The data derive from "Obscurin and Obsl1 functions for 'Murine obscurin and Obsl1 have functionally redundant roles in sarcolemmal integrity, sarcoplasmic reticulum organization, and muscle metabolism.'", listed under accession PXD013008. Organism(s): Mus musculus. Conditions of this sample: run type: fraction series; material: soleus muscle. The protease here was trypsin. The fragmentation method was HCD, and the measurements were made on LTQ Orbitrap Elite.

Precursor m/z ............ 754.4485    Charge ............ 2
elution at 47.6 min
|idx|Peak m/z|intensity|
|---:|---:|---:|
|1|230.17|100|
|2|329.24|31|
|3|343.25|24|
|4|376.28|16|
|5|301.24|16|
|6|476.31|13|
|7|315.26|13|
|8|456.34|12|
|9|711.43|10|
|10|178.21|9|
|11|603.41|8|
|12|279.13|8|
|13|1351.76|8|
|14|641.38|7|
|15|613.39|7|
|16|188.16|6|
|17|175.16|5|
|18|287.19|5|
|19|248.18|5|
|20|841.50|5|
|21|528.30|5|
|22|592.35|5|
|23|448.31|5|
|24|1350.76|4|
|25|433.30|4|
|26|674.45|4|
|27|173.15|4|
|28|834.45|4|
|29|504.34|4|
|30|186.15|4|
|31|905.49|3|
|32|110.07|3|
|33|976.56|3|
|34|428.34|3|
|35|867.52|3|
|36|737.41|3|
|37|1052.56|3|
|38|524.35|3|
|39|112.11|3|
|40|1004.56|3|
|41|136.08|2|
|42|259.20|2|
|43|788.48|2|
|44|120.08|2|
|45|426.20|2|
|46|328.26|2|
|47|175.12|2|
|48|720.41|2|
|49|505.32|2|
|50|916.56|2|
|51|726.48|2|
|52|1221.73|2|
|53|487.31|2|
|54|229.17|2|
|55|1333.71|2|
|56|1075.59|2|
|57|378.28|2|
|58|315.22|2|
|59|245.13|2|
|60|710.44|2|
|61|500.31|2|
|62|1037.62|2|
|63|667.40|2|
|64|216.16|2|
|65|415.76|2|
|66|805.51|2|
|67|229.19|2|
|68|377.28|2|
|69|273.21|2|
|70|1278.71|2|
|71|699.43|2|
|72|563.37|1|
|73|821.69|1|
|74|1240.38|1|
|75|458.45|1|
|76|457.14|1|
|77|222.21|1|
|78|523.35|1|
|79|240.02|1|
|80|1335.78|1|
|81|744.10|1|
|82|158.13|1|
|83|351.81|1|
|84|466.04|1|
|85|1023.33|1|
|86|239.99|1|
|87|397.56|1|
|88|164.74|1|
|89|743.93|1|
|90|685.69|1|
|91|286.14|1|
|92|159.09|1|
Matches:
1. (tmt)-GPSGLLSYAGK(tmt) 90%
Formula: C63[13C]8H116N14[15N]2O19; Calculated monoisotopic mass: 1506.8812 Da; Precursor error: +0.8 ppm; Cleavages seen: 8 of 10; From protein: NADH-cytochrome b5 reductase 1 (Cyb5r1, Q9DB73); Location: 148-158; Order taken from the database: P2-S3, L6-S7
Identified fragments:
Y immonium 136.08
intact tag 230.17
a1 259.20
b1 287.19
y1 376.28
y2 433.30
y3-NH3 487.31
a4 500.31
y3 504.34
b4 528.30
a5 613.39
b5 641.38
y4 667.40
y5-NH3 737.41
b7 841.50
y6 867.52
a8 976.56
b8 1004.56
y8 1037.62
b9 1075.59